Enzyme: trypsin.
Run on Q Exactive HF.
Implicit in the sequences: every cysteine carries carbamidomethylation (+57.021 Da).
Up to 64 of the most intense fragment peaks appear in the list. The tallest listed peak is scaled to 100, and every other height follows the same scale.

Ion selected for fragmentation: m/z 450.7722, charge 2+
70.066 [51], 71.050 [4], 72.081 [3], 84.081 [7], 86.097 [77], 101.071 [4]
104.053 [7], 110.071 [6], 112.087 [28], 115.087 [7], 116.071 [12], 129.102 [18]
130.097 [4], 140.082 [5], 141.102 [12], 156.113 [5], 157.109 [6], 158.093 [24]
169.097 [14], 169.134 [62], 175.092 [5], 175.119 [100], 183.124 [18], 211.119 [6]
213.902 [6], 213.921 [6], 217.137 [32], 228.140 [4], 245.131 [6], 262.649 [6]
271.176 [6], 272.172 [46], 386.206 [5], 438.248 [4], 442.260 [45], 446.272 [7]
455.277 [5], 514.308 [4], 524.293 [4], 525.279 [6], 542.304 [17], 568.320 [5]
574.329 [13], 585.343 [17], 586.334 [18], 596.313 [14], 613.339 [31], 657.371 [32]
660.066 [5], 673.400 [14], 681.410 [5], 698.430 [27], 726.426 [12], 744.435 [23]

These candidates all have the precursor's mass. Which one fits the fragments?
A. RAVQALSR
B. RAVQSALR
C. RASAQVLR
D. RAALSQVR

The peptide is RAVQSALR (B).

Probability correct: 99%
Interpreted peaks:
m/z 72.08: immonium V
m/z 86.10: immonium L/I
m/z 101.07: immonium Q
m/z 112.09: immonium R-NH3
m/z 157.11: y1-H2O
m/z 158.09: y1-NH3
m/z 175.12: y1
m/z 211.12: b2-NH3
m/z 228.14: b4++
m/z 262.65: b5-H2O++
m/z 271.18: y2-NH3
m/z 386.21: int AVQS
m/z 438.25: b4-NH3
m/z 442.26: precursor-NH3++
m/z 446.27: y4
m/z 455.28: b4
m/z 514.31: a5
m/z 524.29: b5-H2O
m/z 525.28: b5-NH3
m/z 542.30: b5
m/z 574.33: y5
m/z 585.34: a6
m/z 596.31: b6-NH3
m/z 613.34: b6
m/z 673.40: y6
m/z 698.43: a7
m/z 726.43: b7
m/z 744.44: y7